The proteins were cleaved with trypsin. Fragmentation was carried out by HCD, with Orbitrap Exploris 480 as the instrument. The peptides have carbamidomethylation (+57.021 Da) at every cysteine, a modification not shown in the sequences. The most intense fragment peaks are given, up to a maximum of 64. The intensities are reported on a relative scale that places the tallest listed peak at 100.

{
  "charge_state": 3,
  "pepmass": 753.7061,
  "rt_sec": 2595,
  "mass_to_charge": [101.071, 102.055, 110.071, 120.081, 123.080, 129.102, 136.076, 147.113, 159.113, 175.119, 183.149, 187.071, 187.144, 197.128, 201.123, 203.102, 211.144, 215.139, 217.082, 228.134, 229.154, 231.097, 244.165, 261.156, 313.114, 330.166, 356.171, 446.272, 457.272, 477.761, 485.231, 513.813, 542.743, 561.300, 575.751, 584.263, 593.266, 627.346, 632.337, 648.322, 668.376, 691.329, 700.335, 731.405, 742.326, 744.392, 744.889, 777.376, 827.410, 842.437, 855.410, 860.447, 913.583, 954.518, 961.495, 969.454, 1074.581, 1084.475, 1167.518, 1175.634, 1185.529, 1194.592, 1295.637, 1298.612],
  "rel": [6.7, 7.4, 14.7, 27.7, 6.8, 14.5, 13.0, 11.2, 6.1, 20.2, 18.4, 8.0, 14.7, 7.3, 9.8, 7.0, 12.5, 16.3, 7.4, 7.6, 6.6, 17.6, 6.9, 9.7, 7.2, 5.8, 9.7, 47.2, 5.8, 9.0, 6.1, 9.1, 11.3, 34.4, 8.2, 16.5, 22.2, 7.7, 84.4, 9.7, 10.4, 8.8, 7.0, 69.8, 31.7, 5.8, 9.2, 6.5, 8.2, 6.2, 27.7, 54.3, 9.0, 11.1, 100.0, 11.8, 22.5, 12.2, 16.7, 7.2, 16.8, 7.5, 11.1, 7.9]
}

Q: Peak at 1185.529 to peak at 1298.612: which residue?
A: Difference 113.083, in line with leucine or isoleucine (L/I) (residue mass 113.084).

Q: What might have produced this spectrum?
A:
1. FAHSNGQLNDTLTEVADGTLR | 0.99

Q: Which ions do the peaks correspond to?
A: 101.07 Q immonium | 102.06 E immonium | 110.07 H immonium | 120.08 F immonium | 175.12 y1+ | 187.07 int. AD | 187.14 int. TL-CO | 197.13 int. TL-H2O | 203.10 int. TE-CO | 215.14 int. TL | 217.08 int. DT | 228.13 int. LN | 231.10 int. TE | 330.17 int. DTL | 356.17 b3+ | 446.27 y4+ | 485.23 b9++ | 542.74 b10++ | 561.30 y5+ | 584.26 b11-H2O++ | 593.27 b11++ | 632.34 y6+ | 691.33 b13-H2O++ | 700.34 b13++ | 731.41 y7+ | 742.33 b7+ | 827.41 a8+ | 842.44 y8-H2O+ | 855.41 b8+ | 860.45 y8+ | 961.50 y9+ | 969.45 b9+ | 1074.58 y10+ | 1084.48 b10+ | 1167.52 b11-H2O+ | 1175.63 y11+ | 1185.53 b11+ | 1298.61 b12+

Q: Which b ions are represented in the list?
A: b3, b7, b8, b9, b10, b11, b12 and b13.

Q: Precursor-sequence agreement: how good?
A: Since the calculated m/z is 753.7049, the error works out to +1.7 ppm.

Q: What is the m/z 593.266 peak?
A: Peak m/z 593.266 -> b11++: the first 11 residues (FAHSNGQLNDT), charge 2+.

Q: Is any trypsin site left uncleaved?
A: Zero missed sites.